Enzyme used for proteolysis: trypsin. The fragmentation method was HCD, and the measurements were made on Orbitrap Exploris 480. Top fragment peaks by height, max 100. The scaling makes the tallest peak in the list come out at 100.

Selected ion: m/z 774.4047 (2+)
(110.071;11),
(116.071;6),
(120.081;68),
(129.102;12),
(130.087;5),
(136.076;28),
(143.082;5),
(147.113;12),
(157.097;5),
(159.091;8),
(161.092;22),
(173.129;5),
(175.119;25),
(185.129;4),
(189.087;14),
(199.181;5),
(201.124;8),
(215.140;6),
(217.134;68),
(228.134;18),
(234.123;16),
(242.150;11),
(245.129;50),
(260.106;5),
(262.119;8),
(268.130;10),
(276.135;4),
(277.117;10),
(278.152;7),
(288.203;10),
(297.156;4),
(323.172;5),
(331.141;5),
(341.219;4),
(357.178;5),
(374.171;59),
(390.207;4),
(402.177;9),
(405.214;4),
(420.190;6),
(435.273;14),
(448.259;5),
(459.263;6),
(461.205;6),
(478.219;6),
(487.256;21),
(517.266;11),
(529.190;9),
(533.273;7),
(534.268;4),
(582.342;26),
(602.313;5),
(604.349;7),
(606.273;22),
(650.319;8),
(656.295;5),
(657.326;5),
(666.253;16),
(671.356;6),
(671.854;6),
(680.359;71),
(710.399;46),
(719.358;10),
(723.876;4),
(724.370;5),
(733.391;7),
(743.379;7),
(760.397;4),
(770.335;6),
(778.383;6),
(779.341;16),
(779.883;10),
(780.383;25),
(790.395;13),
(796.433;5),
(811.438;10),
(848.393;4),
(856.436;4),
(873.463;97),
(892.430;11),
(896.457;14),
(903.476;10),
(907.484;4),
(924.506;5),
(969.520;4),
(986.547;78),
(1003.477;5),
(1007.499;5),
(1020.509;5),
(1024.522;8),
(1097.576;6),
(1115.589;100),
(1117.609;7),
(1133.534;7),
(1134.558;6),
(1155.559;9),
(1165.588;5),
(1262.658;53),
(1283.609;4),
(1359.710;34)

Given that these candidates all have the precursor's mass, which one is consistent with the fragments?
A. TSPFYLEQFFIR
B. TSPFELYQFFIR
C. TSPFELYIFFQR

Answer: B

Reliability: very strong, 99%
Marked peaks: immonium F 120.081, immonium Y 136.076, a(2) 161.092, y(1) 175.119, b(2) 189.087, int. PF-CO 217.134, int. PF 245.129, b(3)-H2O 268.130, int. QF 276.135, int. FE 277.117, y(2) 288.203, int. PFE 374.171, int. LYQ 405.214, y(3) 435.273, int. SPFE 461.205, int. PFEL 487.256, y(4) 582.342, int. PFELY 650.319, b(6)-H2O 657.326, y(10)-H2O^2 671.356, y(10)-H2O^2 M+1 671.854, y(10)^2 680.359, y(5) 710.399, y(11)^2 723.876, int. PFELYQ 778.383, y(6)-NH3 856.436, y(6) 873.463, y(7)-NH3 969.520, y(7) 986.547, y(8)-H2O 1097.576, y(8) 1115.589, y(9) 1262.658, y(10) 1359.710
Another precursor seems to contribute: NFSAIINPPQAC[+45.9877]ILAIGASEDK (3+), giving y(1) 147.113, b(2) 262.119, b(4) 420.190, y(4) 478.219, b(5) 533.273, y(6) 606.273, y(7) 719.358, b(7) 760.397, y(8) 790.395, y(9) 903.476